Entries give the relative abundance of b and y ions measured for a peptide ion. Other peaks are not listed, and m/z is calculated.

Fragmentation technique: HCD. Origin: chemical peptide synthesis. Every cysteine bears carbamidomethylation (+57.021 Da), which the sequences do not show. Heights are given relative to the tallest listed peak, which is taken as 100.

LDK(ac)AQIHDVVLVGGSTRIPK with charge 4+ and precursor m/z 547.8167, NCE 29
147.113; 10 = y1
229.118; 29 = b2
244.166; 24 = y2
351.219; 2 = y6 2+
357.250; 2 = y3
379.730; 9 = y7 2+
399.224; 18 = b3
408.240; 29 = y8 2+
424.735; 5 = b7 2+
457.775; 27 = y9 2+
470.261; 2 = b4
482.248; 19 = b8 2+
493.288; 6 = y14 3+
513.351; 2 = y4
514.317; 23 = y10 2+
530.982; 7 = y15 3+
531.783; 29 = b9 2+
563.851; 10 = y11 2+
581.317; 29 = b10 2+
597.348; 37 = y17 3+
613.385; 8 = y12 2+
614.398; 6 = y5
637.859; 10 = b11 2+
654.049; 46 = y18 3+
670.898; 14 = y13 2+
681.385; 2 = b19 3+
687.393; 12 = b12 2+
692.392; 72 = y19 3+
701.430; 7 = y6
711.404; 3 = b6
739.428; 17 = y14 2+
758.452; 23 = y7
795.970; 9 = y15 2+
815.473; 100 = y8
895.518; 16 = y17 2+
914.542; 33 = y9
916.505; 8 = b17 2+
963.489; 3 = b8
1027.626; 10 = y10
1062.558; 10 = b9
1161.626; 22 = b10

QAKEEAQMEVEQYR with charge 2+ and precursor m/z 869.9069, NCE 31
175.119; 19 = y1
200.103; 13 = b2
328.198; 6 = b3
338.182; 15 = y2
457.241; 15 = b4
466.241; 28 = y3
586.283; 16 = b5
595.283; 41 = y4
657.320; 14 = b6
694.352; 33 = y5
770.359; 100 = y12 2+
785.379; 4 = b7
805.878; 23 = y13 2+
823.394; 52 = y6
954.435; 81 = y7
1082.494; 67 = y8
1153.531; 90 = y9
1282.573; 82 = y10
1411.616; 85 = y11
1539.711; 17 = y12

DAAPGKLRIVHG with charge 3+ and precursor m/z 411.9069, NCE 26
187.071; 32 = b2
213.098; 6 = y2
258.108; 7 = b3
440.280; 7 = y8 2+
488.806; 100 = y9 2+
524.325; 36 = y10 2+
559.843; 2 = y11 2+
694.436; 2 = y6
879.552; 2 = y8

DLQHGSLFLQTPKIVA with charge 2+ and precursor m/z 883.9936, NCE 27
229.118; 6 = b2
357.177; 6 = b3
430.302; 3 = y4
494.236; 14 = b4
527.355; 31 = y5
551.257; 6 = b5
620.820; 3 = b11 2+
628.403; 11 = y6
638.289; 6 = b6
705.909; 20 = y13 2+
733.394; 11 = b13 2+
751.373; 11 = b7
756.461; 3 = y7
769.938; 6 = y14 2+
789.936; 100 = b14 2+
826.480; 9 = y15 2+
839.470; 80 = b15 2+
869.545; 6 = y8
898.442; 14 = b8
1011.526; 17 = b9
1016.614; 6 = y9
1139.584; 23 = b10
1240.632; 31 = b11
1273.751; 14 = y12
1410.810; 6 = y13

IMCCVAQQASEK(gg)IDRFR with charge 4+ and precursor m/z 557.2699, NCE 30
175.119; 4 = y1
245.132; 9 = b2
405.162; 10 = b3
474.772; 8 = y6 2+
478.288; 10 = y3
539.294; 12 = y7 2+
565.193; 21 = b4
582.810; 71 = y8 2+
618.328; 100 = y9 2+
661.316; 16 = y15 3+
664.262; 13 = b5
682.357; 84 = y10 2+
704.996; 6 = y16 3+
735.299; 11 = b6
746.387; 62 = y11 2+
781.905; 61 = y12 2+
831.440; 32 = y13 2+
911.455; 25 = y14 2+

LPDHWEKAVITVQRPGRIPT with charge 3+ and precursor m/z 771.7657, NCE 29
120.066; 5 = y1
211.144; 9 = b2
217.118; 21 = y2
326.171; 11 = b3
463.230; 21 = b4
619.372; 5 = y11 2+
640.378; 14 = y6
649.309; 14 = b5
668.907; 9 = y12 2+
704.425; 33 = y13 2+
768.473; 54 = y14 2+
778.352; 9 = b6
832.994; 100 = y15 2+
926.034; 96 = y16 2+
994.563; 26 = y17 2+
1052.077; 42 = y18 2+
1076.552; 4 = b9
1100.603; 7 = y19 2+

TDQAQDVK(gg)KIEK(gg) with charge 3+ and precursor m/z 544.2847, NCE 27
217.082; 91 = b2
261.156; 45 = y1
316.192; 2 = y4 2+
345.140; 25 = b3
390.198; 18 = y2
416.178; 16 = b4
437.261; 12 = y5 2+
486.795; 20 = y6 2+
500.738; 1 = b8 2+
503.282; 10 = y3
564.786; 2 = b9 2+
608.338; 21 = y8 2+
621.328; 5 = b10 2+
631.377; 23 = y4
643.857; 100 = y9 2+
659.263; 14 = b6
685.849; 11 = b11 2+
707.886; 98 = y10 2+
758.332; 4 = b7
765.400; 63 = y11 2+
873.515; 20 = y5
972.584; 4 = y6
1000.469; 3 = b8
1087.611; 9 = y7
1215.669; 3 = y8

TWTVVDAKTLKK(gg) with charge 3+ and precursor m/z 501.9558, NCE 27
261.156; 7 = y1
288.134; 22 = b2
366.242; 1 = y5 2+
389.182; 2 = b3
389.251; 4 = y2
401.761; 12 = y6 2+
459.274; 4 = y7 2+
501.766; 45 = b9 2+
508.809; 18 = y8 2+
558.343; 13 = y9 2+
603.382; 10 = y4
608.867; 100 = y10 2+
701.906; 7 = y11 2+
731.477; 3 = y5
802.515; 3 = y6
917.541; 6 = y7
1016.610; 7 = y8

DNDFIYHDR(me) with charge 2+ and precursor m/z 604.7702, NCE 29
189.135; 13 = y1
230.077; 18 = b2
302.646; 4 = y4 2+
304.162; 9 = y2
345.104; 52 = b3
359.188; 4 = y5 2+
432.722; 15 = y6 2+
441.220; 28 = y3
490.235; 11 = y7 2+
492.173; 20 = b4
547.257; 10 = y8 2+
604.284; 100 = y4
717.368; 51 = y5
864.436; 24 = y6
905.379; 2 = b7
979.463; 19 = y7
1020.406; 2 = b8